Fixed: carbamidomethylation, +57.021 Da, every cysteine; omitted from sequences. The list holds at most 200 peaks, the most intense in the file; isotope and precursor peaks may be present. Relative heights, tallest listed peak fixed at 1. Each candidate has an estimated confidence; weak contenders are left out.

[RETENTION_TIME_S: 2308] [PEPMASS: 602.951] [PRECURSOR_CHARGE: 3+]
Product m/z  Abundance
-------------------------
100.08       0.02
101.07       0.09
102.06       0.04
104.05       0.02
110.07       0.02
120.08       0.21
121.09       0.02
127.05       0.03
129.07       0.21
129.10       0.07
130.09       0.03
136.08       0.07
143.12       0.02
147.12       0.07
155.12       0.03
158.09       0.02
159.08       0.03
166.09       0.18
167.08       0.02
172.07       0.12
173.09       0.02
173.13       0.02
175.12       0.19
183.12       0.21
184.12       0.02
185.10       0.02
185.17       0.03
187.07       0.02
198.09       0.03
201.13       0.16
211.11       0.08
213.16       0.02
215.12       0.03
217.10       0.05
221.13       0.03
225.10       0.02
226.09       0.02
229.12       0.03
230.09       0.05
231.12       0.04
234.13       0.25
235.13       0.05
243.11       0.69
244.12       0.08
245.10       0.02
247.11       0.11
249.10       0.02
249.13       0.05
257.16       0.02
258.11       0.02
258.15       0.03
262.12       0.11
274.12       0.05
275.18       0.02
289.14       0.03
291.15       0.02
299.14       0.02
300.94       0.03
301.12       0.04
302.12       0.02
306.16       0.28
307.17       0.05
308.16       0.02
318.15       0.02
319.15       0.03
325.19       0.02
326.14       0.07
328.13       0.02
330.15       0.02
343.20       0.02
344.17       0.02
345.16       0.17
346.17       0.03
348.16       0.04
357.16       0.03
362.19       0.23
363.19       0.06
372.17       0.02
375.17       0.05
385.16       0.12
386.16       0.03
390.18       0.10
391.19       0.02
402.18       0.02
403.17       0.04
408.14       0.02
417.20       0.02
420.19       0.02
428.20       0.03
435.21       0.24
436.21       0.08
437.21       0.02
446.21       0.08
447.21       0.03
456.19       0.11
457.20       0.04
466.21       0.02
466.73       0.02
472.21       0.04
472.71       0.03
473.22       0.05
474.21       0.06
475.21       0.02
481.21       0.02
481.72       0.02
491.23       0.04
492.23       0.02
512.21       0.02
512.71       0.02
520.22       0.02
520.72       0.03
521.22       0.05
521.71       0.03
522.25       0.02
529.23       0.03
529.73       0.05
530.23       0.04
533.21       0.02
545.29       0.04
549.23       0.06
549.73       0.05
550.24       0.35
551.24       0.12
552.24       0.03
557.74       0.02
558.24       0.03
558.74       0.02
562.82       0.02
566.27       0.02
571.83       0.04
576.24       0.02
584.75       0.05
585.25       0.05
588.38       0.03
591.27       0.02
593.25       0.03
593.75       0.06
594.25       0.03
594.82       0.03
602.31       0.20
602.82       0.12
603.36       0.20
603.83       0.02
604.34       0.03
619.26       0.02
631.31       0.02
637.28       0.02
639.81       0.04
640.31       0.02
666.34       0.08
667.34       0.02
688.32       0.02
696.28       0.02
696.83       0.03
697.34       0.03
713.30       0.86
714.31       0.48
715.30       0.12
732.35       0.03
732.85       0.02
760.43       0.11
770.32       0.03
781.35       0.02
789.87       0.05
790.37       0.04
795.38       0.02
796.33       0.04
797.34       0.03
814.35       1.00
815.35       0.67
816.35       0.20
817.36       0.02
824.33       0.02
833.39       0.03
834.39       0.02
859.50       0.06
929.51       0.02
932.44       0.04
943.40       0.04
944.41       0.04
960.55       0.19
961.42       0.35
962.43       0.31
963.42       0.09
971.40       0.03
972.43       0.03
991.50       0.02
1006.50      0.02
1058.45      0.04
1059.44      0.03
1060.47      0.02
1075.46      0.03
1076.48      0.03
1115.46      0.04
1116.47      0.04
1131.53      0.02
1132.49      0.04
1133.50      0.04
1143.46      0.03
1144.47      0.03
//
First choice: EVDANFAQHEPYMQK
P(correct): 0.90
Elemental formula: C79H115N21O26S | Calculated monoisotopic mass: 1805.8043 Da | Intensity explained: 11% | Cleavages seen: 10 of 14 | Protein match: Putative D-methionine-binding lipoprotein MetQ (BTBSAS_10049, A0A1D2LW49) | Position in protein: 83-97 | Species: Brochothrix thermosphacta | Precursor neutral mass: 1805.831 Da
Matched peaks: y1 +K at 147.12, y2 +Q at 275.18, y5 +PYM at 666.34, y6 +E at 795.38, y7 +H at 932.44, y7++ at 466.73, y9++ +AQ at 566.27, y10++ +F at 639.81, y11++ +N at 696.83, y12++ +A at 732.35, y13++ +D at 789.87, b2 +EV at 229.12, b5 +DAN at 529.23, y1-H2O at 129.10, y1-NH3 at 130.09, y2-H2O at 257.16, y2-NH3 at 258.15, y8-NH3++ at 522.25, y11-NH3++ at 688.32, y13-NH3++ at 781.35, b2-H2O at 211.11, b3-H2O at 326.14, b5-NH3 at 512.21, a1 at 102.06, a2 at 201.13, Q immonium at 101.07, M immonium at 104.05, H immonium at 110.07, F immonium at 120.08, Y immonium at 136.08, F immonium iso1 at 121.09, y10++ iso1 at 640.31, y5 iso1 at 667.34, y12++ iso1 at 732.85, y13++ iso1 at 790.37
Further peaks fit a co-eluting peptide: VM[+15.9949]TVGDTQLVK (2+), giving b2 at 247.11, b3 at 348.16, y5 at 588.38, y7 at 760.43, y8 at 859.50, y9 at 960.55

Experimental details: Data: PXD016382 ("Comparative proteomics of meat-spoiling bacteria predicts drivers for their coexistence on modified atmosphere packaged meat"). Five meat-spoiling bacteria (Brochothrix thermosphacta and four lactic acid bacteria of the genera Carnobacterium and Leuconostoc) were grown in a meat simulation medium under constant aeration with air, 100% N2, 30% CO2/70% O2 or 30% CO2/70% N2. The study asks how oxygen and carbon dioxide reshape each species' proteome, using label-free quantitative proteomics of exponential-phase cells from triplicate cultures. For digestion, trypsin was used. Peptides were fragmented with HCD and the spectra were recorded on Q Exactive HF-X.